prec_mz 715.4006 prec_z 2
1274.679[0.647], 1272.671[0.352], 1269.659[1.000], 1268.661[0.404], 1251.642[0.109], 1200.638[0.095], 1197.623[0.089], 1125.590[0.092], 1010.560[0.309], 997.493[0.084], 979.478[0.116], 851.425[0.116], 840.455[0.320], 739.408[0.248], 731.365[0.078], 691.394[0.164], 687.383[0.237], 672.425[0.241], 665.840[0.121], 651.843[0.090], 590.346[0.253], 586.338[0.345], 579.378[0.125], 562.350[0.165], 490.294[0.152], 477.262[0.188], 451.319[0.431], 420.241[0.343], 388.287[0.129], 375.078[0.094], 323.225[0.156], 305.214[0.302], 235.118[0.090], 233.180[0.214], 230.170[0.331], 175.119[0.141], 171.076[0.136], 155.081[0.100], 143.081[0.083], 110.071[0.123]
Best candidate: [TMTpro]-N[Deamidated]GITC[Carbamidomethyl]QK[TMTpro] (confidence 0.99)
PTMs: a TMTpro tag on the N-terminus, deamidation on N1, carbamidomethylation on C5 and a TMTpro tag on K7 | Formula: C48[13C]14H106N12[15N]4O19S | Calculated monoisotopic mass: 1428.7892 Da | Precursor error: -1.8 ppm | Precursor neutral mass: 1428.787 Da
Identified fragments: whole tag = 305.214 | b1 = 420.241 | y1 = 451.319 | b2 = 477.262 | a3 = 562.350 | y2 = 579.378 | b3 = 590.346 | b4 = 691.394 | y3 = 739.408 | y4 = 840.455 | b5 = 851.425 | b6 = 979.478 | y6 = 1010.560

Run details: The sample originates from Homo sapiens. Proteins were digested with trypsin. Note that the data were acquired on Orbitrap Exploris 480 with HCD fragmentation.